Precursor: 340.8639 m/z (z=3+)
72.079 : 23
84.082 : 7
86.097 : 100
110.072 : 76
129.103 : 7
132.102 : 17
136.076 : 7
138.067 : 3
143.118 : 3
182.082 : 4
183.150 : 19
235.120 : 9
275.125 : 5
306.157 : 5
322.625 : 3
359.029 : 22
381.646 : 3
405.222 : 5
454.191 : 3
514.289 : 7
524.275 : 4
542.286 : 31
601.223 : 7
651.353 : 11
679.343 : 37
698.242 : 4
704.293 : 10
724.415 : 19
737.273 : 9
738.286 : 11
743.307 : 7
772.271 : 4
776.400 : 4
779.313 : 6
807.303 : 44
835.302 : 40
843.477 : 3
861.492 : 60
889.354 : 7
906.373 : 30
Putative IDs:
- HPAVHHPIL [secure, 99%]
Cleavages seen: 7 of 8 | Protein: Oligodendrocyte transcription factor 2 (OLIG2, Q13516) | Measured neutral mass: 1019.570 Da | Order not shown by the fragments: H1-P2
Fragment ions: immonium V 72.079; immonium L/I 86.097; immonium H 110.072; y1+ 132.102; b2+ 235.120; int HH 275.125; b3+ 306.157; b4+ 405.222; a5+ 514.289; b5-H2O+ 524.275; b5+ 542.286; a6+ 651.353; b6+ 679.343; b7+ 776.400

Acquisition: Sample source (organism): Homo sapiens. The sample: extract: MHC class I immunoprecipitated peptides. The spectra come from peptides that were not subjected to protease digestion. The peptides were measured on orbitrap.